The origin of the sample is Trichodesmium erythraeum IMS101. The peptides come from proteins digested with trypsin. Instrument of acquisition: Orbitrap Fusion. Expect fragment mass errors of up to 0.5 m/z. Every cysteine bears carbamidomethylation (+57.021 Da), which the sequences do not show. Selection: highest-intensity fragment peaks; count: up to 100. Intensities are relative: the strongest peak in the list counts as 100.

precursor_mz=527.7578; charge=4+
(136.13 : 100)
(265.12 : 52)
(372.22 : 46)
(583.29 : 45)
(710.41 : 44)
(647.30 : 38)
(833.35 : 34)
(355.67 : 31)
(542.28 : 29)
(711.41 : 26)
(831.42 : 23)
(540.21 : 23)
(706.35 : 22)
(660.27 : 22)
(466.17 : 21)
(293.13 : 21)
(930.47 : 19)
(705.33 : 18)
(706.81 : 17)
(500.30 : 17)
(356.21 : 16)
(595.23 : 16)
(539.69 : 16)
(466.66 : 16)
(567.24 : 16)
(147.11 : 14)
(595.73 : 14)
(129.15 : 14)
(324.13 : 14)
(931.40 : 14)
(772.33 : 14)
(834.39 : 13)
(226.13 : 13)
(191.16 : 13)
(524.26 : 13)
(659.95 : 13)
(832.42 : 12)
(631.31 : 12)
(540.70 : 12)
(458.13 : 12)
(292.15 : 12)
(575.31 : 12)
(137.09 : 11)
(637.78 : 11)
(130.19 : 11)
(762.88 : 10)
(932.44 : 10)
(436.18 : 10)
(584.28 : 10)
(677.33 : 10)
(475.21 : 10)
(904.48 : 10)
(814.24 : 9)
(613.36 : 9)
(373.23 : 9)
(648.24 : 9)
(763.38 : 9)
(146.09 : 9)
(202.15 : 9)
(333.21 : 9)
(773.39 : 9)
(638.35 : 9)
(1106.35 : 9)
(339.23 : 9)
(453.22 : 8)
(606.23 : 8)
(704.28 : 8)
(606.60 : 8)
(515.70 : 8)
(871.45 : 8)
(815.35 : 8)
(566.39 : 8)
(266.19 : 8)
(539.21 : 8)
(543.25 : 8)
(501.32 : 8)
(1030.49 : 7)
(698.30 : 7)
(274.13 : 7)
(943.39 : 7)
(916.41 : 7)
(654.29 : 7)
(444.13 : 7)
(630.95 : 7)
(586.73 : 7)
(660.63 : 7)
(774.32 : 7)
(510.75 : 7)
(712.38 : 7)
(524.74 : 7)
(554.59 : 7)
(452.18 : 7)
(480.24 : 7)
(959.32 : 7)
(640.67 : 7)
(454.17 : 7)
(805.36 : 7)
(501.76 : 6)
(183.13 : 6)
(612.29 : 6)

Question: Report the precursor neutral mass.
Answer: 2107.002 Da, i.e. (m/z − 1.00728) × 4.

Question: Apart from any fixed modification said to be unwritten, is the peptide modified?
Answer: Nope.

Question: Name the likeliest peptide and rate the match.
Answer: {"YEYEGHGKDDGFPIKPQK": 0.99}

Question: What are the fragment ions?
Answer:
Imm-Y: 136.13
y1: 147.11
a2: 265.12
b2: 293.13
y6(2+): 355.67
y3: 372.22
y3 isotope: 373.23
y4: 500.30
y4 isotope: 501.32
b9(2+): 540.21
b4-18: 567.24
y5: 613.36
y6: 710.41
y6 isotope: 711.41
y14(2+): 762.88

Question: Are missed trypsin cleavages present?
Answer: 1 in total, after K8.

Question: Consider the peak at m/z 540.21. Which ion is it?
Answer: For m/z 540.21, the assignment is b9(2+): the first 9 residues (YEYEGHGKD), charge 2+.

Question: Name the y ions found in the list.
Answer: y1, y3, y4, y5, y6 and y14.

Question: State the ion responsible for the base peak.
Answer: Peak m/z 136.13 -> Imm-Y: the immonium ion of tyrosine.